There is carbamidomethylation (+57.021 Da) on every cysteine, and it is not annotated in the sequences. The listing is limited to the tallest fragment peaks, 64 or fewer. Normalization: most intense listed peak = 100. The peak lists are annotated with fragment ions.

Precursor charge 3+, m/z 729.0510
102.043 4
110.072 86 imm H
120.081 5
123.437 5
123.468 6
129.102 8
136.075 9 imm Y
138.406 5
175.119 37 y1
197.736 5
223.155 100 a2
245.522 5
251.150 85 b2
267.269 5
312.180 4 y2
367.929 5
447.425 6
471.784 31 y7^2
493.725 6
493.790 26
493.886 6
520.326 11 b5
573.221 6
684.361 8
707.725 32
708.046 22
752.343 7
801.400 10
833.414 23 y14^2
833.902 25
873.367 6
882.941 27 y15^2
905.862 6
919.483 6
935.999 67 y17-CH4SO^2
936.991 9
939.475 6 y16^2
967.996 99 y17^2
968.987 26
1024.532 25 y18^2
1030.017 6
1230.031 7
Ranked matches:
#1 HIGLVYSGM[+15.9949]GPDYRVLVHR (very likely, 90%)
Modified residues: oxidation on M9; Elemental formula: C98H153N29O26S; Calculated mass: 2184.1262 Da; Precursor mass error: +2.3 ppm; Source protein: Proteasome subunit alpha type-2 (PSMA2, P25787); Protein positions: 71-89; Precursor neutral mass: 2184.131 Da; Order not fixed by the main ion series: Y6-D12, Y13-V17

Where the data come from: Sampled organism(s): Homo sapiens. Secretome and extracellular vesicle proteins from AML blast cultures were analysed by LC-MS/MS on a Q Exactive. Cleavage enzyme: trypsin. Precursors were fragmented using HCD.